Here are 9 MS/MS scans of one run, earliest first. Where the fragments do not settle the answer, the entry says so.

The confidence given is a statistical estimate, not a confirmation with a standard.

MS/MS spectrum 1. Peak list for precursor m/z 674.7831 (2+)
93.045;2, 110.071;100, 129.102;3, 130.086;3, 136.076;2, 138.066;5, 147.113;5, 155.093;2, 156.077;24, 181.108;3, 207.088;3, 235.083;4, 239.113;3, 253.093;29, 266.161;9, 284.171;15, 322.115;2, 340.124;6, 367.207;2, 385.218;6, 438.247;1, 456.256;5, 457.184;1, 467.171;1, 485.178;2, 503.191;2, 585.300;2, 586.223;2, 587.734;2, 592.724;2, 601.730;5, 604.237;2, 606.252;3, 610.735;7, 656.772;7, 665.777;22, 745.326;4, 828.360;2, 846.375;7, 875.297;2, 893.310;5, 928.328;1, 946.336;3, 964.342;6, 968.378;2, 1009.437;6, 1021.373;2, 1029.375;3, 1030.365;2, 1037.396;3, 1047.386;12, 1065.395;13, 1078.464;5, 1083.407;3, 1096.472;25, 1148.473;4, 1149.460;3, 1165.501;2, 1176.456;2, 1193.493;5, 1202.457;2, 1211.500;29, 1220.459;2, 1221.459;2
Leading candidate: none found

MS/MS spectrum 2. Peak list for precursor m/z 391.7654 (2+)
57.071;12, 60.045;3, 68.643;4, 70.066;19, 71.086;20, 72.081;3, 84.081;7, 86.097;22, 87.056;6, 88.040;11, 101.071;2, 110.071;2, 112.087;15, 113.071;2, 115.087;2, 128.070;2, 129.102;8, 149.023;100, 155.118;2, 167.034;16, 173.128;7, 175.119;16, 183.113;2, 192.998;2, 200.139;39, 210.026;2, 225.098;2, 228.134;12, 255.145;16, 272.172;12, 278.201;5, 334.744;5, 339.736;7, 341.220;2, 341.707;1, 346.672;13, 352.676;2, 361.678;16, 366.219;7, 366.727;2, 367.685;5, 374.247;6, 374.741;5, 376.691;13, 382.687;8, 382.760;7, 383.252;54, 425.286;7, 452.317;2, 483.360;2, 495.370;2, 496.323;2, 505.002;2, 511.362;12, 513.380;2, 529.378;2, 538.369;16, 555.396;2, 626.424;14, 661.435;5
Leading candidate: unidentified

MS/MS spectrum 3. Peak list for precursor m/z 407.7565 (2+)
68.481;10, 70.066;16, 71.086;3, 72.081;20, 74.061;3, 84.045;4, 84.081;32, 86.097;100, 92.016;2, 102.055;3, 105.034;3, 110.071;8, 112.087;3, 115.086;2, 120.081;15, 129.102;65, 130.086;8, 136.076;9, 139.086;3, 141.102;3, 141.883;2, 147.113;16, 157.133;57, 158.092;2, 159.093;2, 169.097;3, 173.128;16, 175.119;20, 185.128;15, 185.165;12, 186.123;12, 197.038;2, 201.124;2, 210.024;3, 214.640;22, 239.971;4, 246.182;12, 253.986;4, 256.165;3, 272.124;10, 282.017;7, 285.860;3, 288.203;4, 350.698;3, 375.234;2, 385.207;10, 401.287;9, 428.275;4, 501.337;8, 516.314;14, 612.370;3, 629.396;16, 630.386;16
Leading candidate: ALEAAIVK, probability 80%
What each peak is:
immonium L/I	86.097
y1-H2O	129.102
a2	157.133
immonium K-NH3	84.081
immonium V	72.081
y6	630.386
y1	147.113
b2	185.128
y2	246.182
b4	385.207
internal EAA	272.124
y1-NH3	130.086
y5	501.337
immonium E-H2O	84.045
y6-H2O	612.370
internal AAI	256.165
immonium E	102.055

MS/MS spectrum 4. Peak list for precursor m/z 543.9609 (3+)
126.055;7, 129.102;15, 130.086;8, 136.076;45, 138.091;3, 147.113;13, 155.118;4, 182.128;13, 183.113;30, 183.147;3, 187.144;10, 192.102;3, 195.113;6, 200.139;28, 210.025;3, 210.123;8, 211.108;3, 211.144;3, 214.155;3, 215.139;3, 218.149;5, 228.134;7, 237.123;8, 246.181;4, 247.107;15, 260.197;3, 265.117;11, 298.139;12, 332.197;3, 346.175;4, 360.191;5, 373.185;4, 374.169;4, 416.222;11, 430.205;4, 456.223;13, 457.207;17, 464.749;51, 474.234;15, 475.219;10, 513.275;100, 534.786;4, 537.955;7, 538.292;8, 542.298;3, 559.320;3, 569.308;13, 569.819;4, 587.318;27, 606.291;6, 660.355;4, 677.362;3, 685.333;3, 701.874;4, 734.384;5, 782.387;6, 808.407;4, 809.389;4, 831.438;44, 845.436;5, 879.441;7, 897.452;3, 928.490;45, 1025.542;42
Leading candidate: unidentified

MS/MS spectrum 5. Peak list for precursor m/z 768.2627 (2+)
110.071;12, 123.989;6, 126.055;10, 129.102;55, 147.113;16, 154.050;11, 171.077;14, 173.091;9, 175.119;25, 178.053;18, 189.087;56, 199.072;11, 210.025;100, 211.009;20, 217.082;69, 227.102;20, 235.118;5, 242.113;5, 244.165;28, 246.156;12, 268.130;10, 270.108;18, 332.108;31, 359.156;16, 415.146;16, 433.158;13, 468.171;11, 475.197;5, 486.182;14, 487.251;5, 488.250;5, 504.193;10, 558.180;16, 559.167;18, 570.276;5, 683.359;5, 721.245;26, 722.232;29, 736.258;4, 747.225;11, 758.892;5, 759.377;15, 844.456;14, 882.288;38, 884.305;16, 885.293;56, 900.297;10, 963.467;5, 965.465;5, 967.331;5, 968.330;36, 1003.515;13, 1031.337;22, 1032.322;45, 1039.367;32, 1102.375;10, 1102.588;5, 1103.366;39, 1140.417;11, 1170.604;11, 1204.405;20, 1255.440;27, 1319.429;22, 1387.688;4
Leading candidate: unknown

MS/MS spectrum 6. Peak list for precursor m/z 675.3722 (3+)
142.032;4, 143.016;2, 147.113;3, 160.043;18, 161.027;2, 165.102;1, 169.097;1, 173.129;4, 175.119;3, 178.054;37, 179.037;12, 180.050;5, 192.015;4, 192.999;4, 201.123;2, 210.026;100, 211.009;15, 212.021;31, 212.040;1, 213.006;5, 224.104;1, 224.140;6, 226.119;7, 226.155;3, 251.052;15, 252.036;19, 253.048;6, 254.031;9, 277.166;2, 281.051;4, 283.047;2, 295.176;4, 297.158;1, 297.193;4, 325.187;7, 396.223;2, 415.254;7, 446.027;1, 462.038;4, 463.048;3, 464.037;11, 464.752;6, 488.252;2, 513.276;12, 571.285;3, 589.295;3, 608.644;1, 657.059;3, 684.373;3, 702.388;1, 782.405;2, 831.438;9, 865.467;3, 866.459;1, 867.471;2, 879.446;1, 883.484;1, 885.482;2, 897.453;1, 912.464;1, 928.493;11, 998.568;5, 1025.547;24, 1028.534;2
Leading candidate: unidentified

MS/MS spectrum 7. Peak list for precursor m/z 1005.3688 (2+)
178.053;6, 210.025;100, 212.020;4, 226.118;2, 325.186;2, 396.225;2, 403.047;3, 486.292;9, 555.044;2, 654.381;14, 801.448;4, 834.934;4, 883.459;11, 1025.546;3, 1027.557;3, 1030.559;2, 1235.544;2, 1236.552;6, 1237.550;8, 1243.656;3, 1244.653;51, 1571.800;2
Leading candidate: not identified

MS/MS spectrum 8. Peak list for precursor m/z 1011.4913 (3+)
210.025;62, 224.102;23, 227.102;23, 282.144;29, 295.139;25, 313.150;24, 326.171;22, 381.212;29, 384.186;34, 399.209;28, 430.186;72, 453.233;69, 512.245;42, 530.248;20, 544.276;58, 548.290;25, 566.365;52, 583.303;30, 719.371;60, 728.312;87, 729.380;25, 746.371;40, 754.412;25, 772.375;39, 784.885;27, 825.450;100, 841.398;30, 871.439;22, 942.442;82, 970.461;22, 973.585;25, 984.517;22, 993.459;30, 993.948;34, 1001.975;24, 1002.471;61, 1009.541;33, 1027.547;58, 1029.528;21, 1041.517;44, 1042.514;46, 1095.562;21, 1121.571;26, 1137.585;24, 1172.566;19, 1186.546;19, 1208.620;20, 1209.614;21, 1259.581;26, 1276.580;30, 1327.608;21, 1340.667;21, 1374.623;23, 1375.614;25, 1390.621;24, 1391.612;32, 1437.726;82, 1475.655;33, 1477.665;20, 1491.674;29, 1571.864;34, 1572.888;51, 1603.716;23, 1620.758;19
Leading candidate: no peptide assigned

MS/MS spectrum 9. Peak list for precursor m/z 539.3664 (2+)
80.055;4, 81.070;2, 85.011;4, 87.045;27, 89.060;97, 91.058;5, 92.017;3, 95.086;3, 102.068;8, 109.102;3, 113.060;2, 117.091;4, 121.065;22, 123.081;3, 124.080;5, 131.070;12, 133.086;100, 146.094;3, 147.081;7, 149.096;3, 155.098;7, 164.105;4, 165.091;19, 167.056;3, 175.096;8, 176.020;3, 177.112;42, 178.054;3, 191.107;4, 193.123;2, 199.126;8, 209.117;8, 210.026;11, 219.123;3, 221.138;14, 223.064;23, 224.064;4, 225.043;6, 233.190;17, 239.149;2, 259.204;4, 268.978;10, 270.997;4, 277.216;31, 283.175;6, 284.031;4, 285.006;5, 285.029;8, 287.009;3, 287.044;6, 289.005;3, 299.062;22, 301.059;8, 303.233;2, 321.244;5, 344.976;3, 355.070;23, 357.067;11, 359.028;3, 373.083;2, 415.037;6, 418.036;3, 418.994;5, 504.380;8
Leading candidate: unidentified

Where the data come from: The sample was prepared from Drosophila melanogaster. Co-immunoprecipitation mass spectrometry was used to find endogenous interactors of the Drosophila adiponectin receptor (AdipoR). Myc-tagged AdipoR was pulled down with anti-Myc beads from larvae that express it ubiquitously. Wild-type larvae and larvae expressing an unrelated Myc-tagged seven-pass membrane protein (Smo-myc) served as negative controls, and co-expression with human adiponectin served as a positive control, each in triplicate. Anti-Myc µMACS immunoprecipitation from whole larval lysate, SDS elution, trypsin digestion, nanoLC-MS/MS on EASY-nLC 1000 with Q Exactive Plus; Mascot/Proline identification, spectral-count quantification with an edgeR negative-binomial test. Sample details: material: whole larvae lysate; extract: anti-Myc immunoprecipitation. Proteins were subjected to digestion with trypsin.